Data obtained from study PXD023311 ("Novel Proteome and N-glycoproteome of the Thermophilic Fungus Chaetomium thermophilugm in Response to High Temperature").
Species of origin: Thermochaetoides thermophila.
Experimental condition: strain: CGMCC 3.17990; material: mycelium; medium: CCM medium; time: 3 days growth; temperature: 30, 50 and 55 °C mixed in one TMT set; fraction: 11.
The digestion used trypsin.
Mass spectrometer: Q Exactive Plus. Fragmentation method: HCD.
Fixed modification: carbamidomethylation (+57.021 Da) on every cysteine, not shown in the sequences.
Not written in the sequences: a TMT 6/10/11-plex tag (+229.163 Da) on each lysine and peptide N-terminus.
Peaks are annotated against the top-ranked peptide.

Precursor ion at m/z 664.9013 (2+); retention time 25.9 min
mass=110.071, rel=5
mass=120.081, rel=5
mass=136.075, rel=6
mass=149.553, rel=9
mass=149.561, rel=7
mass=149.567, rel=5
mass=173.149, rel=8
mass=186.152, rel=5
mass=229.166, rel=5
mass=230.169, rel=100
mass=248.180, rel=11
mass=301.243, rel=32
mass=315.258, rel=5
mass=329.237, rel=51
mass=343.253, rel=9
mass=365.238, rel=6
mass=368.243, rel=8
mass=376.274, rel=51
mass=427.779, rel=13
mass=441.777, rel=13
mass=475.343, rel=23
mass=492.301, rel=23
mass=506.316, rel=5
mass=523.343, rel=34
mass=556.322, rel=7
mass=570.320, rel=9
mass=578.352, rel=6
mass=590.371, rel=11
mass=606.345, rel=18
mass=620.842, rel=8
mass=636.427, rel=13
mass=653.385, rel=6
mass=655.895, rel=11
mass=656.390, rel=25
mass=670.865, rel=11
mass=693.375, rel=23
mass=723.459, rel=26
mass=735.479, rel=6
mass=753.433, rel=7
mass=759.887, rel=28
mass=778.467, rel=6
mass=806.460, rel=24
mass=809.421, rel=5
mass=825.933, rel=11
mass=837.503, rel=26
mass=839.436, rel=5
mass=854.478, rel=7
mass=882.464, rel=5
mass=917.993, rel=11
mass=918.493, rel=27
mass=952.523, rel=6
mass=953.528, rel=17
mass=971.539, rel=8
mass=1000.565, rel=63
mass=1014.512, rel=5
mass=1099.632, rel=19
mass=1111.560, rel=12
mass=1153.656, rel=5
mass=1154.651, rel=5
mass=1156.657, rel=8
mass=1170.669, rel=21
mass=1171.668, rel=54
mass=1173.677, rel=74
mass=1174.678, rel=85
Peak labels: y1 376.274, y2 523.343, y3 636.427, y4 723.459, y5 837.503, y6 1000.565, b1 329.237, b2 492.301, b3 606.345, b4 693.375, b5 806.460, b6 953.528, y2-NH3 506.316, a1 301.243, a3 578.352, a5 778.467, precursor-H2O^2+ 655.895, precursor-NH3^2+ 656.390, F immonium 120.081, Y immonium 136.075, whole tag 230.169
Plausible peptides:
- VYNSLFK (99%)
Modified residues: only the fixed ones | Error: -1.9 ppm | Backbone bonds with an ion: 6 of 6 | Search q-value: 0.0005 | Observed mass: 1327.788 Da | Order taken from the database: none